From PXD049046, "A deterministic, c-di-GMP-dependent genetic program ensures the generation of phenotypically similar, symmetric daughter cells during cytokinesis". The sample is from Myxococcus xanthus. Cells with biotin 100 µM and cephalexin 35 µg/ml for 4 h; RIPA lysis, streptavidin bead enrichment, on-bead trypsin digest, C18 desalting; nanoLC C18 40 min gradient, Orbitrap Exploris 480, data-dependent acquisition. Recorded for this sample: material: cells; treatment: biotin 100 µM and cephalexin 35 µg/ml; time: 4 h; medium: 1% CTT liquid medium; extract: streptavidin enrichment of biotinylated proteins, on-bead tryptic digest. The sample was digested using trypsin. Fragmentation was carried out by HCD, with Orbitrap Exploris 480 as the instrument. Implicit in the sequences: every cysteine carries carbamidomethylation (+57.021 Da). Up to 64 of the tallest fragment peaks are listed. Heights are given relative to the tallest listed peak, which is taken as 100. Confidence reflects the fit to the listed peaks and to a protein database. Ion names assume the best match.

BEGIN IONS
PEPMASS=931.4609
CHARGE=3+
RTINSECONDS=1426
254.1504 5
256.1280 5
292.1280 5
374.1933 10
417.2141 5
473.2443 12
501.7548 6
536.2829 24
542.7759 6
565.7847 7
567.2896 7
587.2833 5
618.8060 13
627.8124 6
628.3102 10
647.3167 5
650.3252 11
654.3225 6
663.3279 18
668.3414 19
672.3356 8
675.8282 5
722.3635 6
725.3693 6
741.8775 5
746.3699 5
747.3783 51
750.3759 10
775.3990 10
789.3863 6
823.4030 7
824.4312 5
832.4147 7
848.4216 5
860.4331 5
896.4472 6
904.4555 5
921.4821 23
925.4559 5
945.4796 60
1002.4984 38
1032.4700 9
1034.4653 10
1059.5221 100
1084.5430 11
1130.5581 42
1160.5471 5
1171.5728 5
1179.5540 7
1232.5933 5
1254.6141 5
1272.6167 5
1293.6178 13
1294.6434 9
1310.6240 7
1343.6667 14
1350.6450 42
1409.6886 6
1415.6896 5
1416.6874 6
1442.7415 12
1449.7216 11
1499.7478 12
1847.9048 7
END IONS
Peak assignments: 536.2829 (y4), 650.3252 (y5 +N), 747.3783 (y6 +P), 374.1933 (y6++), 848.4216 (y7 +T), 945.4796 (y8 +P), 473.2443 (y8++), 1002.4984 (y9 +G), 501.7548 (y9++), 1059.5221 (y10 +G), 1130.5581 (y11 +A), 565.7847 (y11++), 1293.6178 (y12 +Y), 647.3167 (y12++), 1350.6450 (y13 +G), 675.8282 (y13++), 1449.7216 (y14 +V), 725.3693 (y14++), 567.2896 (b4), 668.3414 (b5 +T), 921.4821 (b8 +PGV), 1084.5430 (b9 +Y), 542.7759 (b9++), 1171.5728 (b10 +S), 1272.6167 (b11 +T), 1343.6667 (b12 +A), 672.3356 (b12++), 1442.7415 (b13 +V), 1499.7478 (b14 +G), 750.3759 (b14++), 1847.9048 (b18), 904.4555 (b8-NH3), 1254.6141 (b11-H2O), 627.8124 (b11-H2O++), 628.3102 (b11-NH3++), 663.3279 (b12-H2O++), 741.8775 (b14-NH3++), 823.4030 (b15-NH3++), 925.4559 (prec-H2O+++), 254.1504 (internal-PGV), 256.1280 (internal-TPG), 292.1280 (internal-YQ), 417.2141 (internal-PGVY)
Putative peptide: KFYQTPGVYSTAVGYAGGPTPNPTYR
Assignment confidence: 99%
Close rivals: n/a
Precursor error: +0.1 ppm
Share of listed intensity explained: 82%
Backbone bonds with an ion: 17 of 25
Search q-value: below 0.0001
Taxon: Myxococcus xanthus